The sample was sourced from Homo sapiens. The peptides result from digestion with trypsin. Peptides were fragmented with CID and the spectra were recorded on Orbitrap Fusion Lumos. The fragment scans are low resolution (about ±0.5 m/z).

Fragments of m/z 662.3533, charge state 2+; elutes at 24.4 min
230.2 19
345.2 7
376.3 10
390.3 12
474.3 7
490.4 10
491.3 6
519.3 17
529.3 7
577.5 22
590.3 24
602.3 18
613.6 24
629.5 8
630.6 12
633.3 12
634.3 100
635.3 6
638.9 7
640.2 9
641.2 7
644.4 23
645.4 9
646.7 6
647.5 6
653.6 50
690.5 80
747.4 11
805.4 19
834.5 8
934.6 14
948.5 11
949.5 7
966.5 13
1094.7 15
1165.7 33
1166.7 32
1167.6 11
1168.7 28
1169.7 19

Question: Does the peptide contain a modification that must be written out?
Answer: Yes. Present: a TMT 6/10/11-plex tag on the N-terminus, carbamidomethylation on C1 and a TMT 6/10/11-plex tag on K7.

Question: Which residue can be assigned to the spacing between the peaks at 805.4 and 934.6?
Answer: The gap equals 129.2 and corresponds to glutamate (E), which has a residue mass of 129.0.

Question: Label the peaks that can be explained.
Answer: 634.3 [b3] | 690.5 [y4] | 653.6 [p-H2O++] | 577.5 [y3] | 805.4 [y5] | 519.3 [b2] | 934.6 [y6] | 390.3 [b1] | 948.5 [b6] | 747.4 [b4] | 376.3 [y1] | 490.4 [y2] | 834.5 [b5] | 949.5 [b6 13C] | 635.3 [b3 13C]

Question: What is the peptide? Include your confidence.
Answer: (+229.16)-C(+57.02)EDISNK(+229.16) (secure, 99%)

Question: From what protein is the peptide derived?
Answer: SWI/SNF-related matrix-associated actin-dependent regulator of chromatin subfamily A containing DEAD/H box 1 (SMARCAD1, Q9H4L7), residues 462 to 468.

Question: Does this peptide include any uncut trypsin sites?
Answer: None.

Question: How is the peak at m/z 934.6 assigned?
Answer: The signal at m/z 934.6 corresponds to y6, namely the last 6 residues (EDISNK), charge 1+.

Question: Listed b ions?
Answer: b1, b2, b3, b4, b5 and b6.